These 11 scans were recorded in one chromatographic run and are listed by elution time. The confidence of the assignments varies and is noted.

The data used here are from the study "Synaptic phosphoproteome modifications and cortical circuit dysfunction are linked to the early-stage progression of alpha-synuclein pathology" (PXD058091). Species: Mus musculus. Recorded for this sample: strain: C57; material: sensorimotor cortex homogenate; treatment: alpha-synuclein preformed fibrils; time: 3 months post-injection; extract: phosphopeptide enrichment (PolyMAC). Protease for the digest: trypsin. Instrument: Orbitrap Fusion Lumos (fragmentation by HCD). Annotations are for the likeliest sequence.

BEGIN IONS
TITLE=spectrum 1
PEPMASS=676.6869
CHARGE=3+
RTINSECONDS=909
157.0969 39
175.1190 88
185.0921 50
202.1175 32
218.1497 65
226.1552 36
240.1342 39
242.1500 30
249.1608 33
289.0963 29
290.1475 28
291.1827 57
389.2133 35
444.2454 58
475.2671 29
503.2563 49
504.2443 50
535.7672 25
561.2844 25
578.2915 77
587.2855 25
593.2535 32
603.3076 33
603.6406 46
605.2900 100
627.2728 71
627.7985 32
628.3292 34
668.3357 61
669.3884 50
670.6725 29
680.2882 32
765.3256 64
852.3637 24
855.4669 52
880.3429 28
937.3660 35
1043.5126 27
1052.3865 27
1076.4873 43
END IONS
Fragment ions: none made
Rank 1: unidentified

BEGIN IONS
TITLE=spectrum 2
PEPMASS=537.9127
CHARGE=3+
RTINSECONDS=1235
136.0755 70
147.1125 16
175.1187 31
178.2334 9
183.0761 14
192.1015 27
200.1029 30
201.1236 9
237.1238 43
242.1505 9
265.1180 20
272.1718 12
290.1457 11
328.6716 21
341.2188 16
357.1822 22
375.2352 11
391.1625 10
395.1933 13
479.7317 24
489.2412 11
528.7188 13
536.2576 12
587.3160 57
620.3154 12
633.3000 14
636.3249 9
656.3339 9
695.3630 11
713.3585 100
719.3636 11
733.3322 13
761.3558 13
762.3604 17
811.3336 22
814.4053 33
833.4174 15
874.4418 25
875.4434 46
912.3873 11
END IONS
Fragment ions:
y1	175.12
y5	620.32
b6	762.36
immonium Y	136.08
Rank 1: FGEYHKDDPNSFR
Match confidence: 40%
Also possible: anything else (60%)

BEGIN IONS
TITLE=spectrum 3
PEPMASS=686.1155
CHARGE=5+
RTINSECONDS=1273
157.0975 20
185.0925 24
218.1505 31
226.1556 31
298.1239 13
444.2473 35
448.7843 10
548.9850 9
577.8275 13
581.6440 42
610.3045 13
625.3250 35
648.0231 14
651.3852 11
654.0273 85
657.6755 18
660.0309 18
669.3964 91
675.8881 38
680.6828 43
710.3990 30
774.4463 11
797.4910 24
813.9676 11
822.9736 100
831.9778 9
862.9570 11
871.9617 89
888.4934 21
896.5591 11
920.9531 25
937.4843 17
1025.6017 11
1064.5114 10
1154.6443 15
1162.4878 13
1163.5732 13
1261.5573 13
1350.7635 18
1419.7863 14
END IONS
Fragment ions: none made
Rank 1: unassigned

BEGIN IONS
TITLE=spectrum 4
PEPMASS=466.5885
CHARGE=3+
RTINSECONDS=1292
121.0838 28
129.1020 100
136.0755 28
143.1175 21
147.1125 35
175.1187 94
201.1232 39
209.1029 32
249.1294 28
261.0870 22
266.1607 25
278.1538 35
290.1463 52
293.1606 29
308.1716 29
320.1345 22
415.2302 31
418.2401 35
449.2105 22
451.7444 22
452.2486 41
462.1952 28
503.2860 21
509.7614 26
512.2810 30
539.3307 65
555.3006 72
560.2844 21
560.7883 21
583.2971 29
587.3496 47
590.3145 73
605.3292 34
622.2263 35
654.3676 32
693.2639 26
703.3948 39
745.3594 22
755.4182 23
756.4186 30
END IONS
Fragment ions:
y1	147.11
y5	587.35
b2	209.10
b3	308.17
b5	583.30
y1-H2O	129.10
Rank 1: AHVFQIDPNTKK
Match confidence: 65%
Also possible: anything else (35%)
Likely also present: KHEAFETDFTVHKDR [z=4] - y1 175.12, b2 266.16, y2 290.15, y3 418.24, y4 555.30, y5 654.37, y6 755.42

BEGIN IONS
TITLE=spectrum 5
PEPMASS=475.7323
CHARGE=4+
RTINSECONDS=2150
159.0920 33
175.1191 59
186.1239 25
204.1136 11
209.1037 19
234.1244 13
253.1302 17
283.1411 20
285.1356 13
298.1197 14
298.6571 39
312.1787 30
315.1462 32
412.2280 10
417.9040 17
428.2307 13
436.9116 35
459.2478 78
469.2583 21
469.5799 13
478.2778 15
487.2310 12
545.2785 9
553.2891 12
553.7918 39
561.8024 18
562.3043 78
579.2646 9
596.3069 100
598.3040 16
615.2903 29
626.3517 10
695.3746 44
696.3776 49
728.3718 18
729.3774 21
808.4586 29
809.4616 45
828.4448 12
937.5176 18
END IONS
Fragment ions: none made
Rank 1: no confident match
Some peaks fit a peptide that may have been co-isolated: DGKWQIVHFHR [z=3] - y1 175.12, y2 312.18, y3 459.25, b4 487.23, y4 596.31, b5 615.29, y5 695.37, b6 728.37, y6 808.46

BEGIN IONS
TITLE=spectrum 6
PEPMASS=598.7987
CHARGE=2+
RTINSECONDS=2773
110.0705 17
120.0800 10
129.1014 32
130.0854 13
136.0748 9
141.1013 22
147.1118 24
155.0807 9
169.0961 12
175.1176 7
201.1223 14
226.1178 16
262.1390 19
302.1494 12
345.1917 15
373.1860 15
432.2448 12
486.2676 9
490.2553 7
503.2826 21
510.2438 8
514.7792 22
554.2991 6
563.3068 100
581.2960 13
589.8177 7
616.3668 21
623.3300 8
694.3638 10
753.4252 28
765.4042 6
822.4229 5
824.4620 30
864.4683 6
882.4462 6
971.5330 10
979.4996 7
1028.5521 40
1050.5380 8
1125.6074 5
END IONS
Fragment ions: none made
Rank 1: not identified
Some peaks fit a peptide that may have been co-isolated: APGFAHLAGLDK [z=2] - y1 147.11, b2 169.10, b3 226.12, y2 262.14, b4 373.19, y4 432.24, y5 503.28, y6 616.37, b7 694.36, y7 753.43, b8 765.40, b9 822.42, y8 824.46, y9 971.53, y10 1028.55, b11 1050.54, y11 1125.61

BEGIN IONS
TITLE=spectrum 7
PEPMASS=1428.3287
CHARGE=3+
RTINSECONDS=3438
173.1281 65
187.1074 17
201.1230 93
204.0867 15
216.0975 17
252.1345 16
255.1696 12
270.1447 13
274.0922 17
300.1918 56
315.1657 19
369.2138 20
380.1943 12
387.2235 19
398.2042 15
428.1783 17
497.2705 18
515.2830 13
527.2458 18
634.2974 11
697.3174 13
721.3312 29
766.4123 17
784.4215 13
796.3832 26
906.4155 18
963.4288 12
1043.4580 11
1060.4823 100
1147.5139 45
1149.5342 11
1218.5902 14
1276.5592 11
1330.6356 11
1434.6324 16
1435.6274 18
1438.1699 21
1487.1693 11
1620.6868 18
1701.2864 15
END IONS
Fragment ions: none made
Rank 1: no confident match

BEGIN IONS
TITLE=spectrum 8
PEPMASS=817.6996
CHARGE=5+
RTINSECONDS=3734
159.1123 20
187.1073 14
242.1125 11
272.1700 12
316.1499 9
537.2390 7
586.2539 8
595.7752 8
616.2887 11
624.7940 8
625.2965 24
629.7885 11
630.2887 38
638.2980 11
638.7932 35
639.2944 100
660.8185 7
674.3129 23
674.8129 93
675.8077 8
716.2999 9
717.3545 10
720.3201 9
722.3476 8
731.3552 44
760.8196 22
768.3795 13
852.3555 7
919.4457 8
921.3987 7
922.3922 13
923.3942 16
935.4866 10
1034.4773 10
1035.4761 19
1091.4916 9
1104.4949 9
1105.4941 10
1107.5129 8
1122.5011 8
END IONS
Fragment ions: none made
Rank 1: no confident match

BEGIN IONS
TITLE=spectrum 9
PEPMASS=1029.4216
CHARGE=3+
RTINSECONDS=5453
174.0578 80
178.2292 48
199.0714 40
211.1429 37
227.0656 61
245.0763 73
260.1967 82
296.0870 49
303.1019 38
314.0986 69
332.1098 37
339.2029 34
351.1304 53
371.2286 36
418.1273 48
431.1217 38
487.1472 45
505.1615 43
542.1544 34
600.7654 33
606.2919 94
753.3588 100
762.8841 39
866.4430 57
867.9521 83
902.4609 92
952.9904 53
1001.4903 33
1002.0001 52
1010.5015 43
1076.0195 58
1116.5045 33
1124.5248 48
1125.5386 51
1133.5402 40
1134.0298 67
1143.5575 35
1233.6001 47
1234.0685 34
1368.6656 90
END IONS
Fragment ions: none made
Rank 1: none found

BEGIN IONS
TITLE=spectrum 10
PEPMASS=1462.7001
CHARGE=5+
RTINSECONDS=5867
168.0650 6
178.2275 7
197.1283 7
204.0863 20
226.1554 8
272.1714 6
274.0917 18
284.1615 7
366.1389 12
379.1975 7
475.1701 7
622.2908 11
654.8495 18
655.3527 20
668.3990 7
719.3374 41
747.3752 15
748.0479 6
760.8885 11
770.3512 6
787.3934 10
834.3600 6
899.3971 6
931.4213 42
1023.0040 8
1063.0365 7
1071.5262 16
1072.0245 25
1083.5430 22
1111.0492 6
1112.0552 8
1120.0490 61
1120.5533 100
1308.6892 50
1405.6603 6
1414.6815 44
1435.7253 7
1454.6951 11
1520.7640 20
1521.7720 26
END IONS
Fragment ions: none made
Rank 1: none found

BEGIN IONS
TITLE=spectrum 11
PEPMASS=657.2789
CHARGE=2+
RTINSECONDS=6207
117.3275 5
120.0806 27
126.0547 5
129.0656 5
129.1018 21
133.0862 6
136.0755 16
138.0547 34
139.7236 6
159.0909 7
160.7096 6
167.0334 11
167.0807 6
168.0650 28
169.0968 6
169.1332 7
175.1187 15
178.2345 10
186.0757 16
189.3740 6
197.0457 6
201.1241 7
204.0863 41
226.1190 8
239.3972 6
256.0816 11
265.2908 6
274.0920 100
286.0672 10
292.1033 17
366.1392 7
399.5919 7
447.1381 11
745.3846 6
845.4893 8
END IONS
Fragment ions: none made
Rank 1: no confident match